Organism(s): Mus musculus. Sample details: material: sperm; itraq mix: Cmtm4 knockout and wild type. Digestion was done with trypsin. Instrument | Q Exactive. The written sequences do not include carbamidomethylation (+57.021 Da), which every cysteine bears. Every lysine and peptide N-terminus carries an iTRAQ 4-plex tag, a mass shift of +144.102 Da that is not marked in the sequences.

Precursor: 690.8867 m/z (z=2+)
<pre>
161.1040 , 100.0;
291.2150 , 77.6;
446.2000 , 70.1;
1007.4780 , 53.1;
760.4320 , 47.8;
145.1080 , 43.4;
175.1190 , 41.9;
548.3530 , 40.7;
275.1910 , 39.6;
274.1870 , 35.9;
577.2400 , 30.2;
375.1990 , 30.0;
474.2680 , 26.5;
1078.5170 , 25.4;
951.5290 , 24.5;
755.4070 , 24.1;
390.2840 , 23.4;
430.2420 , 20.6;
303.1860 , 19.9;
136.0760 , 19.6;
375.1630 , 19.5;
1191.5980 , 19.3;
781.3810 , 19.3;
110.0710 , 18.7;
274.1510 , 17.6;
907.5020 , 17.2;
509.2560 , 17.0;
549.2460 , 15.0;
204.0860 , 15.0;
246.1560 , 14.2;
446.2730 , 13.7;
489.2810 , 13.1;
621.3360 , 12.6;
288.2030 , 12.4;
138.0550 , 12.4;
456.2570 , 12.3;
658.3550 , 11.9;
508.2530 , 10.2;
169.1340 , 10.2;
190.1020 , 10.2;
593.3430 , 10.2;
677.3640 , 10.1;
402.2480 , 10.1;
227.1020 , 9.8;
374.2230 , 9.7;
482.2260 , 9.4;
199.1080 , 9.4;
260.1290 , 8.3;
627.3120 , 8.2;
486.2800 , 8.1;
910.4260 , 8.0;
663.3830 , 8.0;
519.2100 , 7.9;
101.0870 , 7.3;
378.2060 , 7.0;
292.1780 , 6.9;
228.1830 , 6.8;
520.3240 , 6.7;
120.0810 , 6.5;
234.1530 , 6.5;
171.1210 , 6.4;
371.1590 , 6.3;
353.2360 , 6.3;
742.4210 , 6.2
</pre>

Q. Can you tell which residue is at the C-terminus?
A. Lysine, symbol K.

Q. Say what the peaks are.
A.
ion	m/z
y1 +K	291.2150
y2 +V	390.2840
y4 +GT	548.3530
y5 +D	663.3830
y6 +P	760.4320
y7 +F	907.5020
b1 +E	274.1510
b2 +T	375.1990
b3 +V	474.2680
b4 +F	621.3360
y1-NH3	274.1870
y6-H2O	742.4210
b3-H2O	456.2570
a1	246.1560
a3	446.2730
a4	593.3430
internal PDGT	371.1590
imm. F	120.0810
tag ion	145.1080

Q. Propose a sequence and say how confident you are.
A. ETVFPDGTVK
Confidence: very high, 99%

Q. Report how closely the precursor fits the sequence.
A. From the calculated m/z, 690.8843, an error of +3.5 ppm follows.